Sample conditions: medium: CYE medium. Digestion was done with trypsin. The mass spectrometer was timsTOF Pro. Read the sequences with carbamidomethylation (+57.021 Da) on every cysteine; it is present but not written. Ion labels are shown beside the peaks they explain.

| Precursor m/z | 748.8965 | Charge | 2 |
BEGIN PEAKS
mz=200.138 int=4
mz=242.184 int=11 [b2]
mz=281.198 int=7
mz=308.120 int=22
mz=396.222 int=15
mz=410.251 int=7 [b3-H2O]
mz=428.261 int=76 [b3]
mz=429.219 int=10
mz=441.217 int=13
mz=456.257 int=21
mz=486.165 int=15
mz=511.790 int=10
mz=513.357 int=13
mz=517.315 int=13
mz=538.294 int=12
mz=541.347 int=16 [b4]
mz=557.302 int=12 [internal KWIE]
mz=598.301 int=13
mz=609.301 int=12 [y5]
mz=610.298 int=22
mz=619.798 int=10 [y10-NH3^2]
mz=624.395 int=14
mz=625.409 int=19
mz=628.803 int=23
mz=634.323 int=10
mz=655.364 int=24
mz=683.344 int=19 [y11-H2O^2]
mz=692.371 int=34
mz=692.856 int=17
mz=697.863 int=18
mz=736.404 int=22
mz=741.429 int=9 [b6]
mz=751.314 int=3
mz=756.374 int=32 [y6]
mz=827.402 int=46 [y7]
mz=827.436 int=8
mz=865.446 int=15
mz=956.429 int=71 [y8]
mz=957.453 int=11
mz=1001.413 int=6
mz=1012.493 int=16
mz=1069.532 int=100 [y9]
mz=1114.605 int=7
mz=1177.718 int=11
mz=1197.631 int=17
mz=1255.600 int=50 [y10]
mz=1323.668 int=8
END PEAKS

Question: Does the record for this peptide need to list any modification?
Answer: Modifications to report: none.

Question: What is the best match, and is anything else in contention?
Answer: IKWIEAFGDYVR [very strong, 99%]

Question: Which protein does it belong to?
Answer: DNA-binding response regulator (BKM63_14850, A0A1J7BT61), residues 148 to 159; it is shared, with other genes numbering 1.

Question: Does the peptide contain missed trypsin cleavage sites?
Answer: Missed after K2; count 1.